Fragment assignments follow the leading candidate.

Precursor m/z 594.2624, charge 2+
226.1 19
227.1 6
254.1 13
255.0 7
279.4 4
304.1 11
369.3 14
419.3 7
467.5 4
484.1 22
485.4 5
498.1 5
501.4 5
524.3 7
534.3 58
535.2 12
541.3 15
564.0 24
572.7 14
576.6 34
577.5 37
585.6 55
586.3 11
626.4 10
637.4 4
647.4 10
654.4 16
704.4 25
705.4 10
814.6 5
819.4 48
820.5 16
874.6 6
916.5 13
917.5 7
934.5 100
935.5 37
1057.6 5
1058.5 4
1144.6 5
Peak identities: 226.1 = a2, 254.1 = b2, 304.1 = y2, 369.3 = b3, 419.3 = y3, 484.1 = b4, 534.3 = y4, 535.2 = y4 isotope, 541.3 = b5, 585.6 = prec-H2O²⁺, 626.4 = a6, 637.4 = b6-NH3, 647.4 = y5, 654.4 = b6, 704.4 = y6, 705.4 = y6 isotope, 819.4 = y7, 820.5 = y7 isotope, 916.5 = y8-H2O, 917.5 = y8-H2O isotope, 934.5 = y8, 935.5 = y8 isotope
Candidate: (+26.02)-NLDDGIDDER
How sure: 85%
Also possible: none
Calculated monoisotopic mass: 1186.5102 Da | Precursor mass error: +0.0 ppm | Intensity explained: 73% | Cleavages seen: 7 of 9 | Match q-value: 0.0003 | Measured neutral mass: 1186.510 Da | Stretches of unproven order: N1-L2, E9-R10

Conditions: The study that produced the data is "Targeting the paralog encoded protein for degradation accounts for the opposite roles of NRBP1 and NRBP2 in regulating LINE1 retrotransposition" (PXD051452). The material is from Homo sapiens. The study asks how the paralogous pseudokinases NRBP1 and NRBP2 regulate LINE1 retrotransposition. Endogenous NRBP1/2 was immunoprecipitated from MCF-7 cells with an antibody recognising both proteins and compared with a normal rabbit IgG control, in three replicates, to define the interactome. Sample details: strain: MCF-7; material: cells; extract: immunoprecipitate, in-gel trypsin digest. Digest: trypsin. Fragment m/z values are accurate only to about 0.5.